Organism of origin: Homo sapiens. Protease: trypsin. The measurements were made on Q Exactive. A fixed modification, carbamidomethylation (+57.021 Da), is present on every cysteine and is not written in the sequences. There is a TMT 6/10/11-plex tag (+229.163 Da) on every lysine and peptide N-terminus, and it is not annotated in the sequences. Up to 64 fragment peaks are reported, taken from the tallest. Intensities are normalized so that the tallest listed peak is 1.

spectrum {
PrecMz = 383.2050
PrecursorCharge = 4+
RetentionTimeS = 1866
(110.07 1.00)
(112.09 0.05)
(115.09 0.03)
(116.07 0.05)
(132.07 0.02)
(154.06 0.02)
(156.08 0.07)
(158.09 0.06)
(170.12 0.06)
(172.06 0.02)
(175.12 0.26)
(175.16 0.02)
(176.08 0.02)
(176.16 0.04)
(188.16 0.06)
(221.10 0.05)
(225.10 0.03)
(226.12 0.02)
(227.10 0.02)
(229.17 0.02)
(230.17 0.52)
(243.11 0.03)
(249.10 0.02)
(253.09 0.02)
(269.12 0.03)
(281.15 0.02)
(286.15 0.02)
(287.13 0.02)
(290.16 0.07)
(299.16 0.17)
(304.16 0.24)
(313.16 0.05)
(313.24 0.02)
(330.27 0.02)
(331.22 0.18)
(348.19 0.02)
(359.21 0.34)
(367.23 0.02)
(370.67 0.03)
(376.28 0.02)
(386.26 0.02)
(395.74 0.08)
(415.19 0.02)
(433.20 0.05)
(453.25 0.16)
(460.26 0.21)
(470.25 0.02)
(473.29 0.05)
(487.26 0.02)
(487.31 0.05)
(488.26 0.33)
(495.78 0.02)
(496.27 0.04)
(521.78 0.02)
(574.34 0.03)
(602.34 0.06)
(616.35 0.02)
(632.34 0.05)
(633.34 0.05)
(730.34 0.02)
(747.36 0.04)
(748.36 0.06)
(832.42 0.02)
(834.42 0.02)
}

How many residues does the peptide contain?
8 residues long.

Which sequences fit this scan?
1. EEHDKEER, probability 0.99

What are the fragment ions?
110.07 -> imm(H), 112.09 -> imm(R-NH3), 158.09 -> y1-NH3, 175.12 -> y1, 225.10 -> int HD-CO, 230.17 -> cleaved tag, 253.09 -> int HD, 286.15 -> y2-H2O, 287.13 -> y2-NH3, 304.16 -> y2, 313.16 -> b3++, 331.22 -> a1, 348.19 -> y6+++, 359.21 -> b1, 370.67 -> b4++, 395.74 -> y4++, 415.19 -> y3-H2O, 433.20 -> y3, 453.25 -> y5++, 460.26 -> a2, 470.25 -> b2-H2O, 473.29 -> int DK, 487.31 -> int KE, 488.26 -> b2, 521.78 -> y6++, 602.34 -> int DKE, 616.35 -> int KEE